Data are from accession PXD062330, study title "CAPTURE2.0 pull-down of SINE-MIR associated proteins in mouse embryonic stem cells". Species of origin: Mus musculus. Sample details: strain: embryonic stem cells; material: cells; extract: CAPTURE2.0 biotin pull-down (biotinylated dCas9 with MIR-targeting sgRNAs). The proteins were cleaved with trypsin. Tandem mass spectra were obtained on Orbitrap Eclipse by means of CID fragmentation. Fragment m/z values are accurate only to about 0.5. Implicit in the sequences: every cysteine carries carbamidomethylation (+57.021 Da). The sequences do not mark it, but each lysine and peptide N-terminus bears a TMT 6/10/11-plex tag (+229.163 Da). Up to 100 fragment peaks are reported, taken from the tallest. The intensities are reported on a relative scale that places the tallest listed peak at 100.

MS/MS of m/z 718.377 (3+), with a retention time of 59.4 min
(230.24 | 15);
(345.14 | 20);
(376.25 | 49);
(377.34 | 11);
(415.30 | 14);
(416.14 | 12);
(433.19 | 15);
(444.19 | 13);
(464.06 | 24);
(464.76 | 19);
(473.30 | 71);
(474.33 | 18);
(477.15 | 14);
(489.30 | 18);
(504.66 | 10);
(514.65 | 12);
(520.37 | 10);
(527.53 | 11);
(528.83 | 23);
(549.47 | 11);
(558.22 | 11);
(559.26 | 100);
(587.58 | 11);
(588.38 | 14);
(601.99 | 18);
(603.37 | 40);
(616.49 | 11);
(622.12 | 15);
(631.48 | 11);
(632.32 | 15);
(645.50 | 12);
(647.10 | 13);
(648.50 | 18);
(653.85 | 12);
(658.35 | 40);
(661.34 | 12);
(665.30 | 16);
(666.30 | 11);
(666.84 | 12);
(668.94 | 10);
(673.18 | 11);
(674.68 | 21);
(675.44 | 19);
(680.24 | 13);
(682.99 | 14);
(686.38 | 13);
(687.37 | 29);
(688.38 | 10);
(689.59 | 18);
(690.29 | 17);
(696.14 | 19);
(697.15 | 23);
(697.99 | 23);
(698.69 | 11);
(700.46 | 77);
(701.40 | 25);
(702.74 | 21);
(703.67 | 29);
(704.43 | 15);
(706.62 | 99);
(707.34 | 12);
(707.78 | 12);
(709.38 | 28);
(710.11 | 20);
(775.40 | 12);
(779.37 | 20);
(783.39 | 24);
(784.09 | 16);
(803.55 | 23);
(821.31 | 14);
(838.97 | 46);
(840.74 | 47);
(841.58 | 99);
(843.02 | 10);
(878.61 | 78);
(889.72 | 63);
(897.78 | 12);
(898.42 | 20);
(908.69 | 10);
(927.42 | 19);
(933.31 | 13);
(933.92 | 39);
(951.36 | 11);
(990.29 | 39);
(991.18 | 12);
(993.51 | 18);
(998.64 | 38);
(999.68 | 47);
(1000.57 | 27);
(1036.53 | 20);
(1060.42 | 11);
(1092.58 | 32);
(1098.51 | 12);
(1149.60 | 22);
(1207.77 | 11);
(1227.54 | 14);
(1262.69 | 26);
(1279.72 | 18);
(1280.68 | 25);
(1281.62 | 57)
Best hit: AIIRENEFSFEDNAIR 99%
PTMs: only the fixed ones; Elemental formula: C92[13C]4H150N25[15N]O30; Calculated mass: 2152.1116 Da; Explained intensity: 14%; Bonds covered: 8 of 15; Protein match: Chromodomain-helicase-DNA-binding protein 4 (Chd4, Q6PDQ2); Position in protein: 807-822; Neutral mass: 2152.109 Da
Annotated peaks: b6++ at 464.06, y4 at 473.30, y4 M+1 at 474.33, y5 at 588.38, b8++ at 601.99, b9++ at 645.50, b11++ at 783.39, b12++ at 840.74, b14++ at 933.92, y8 at 951.36, b15++ at 990.29, y9 at 1098.51, y10 at 1227.54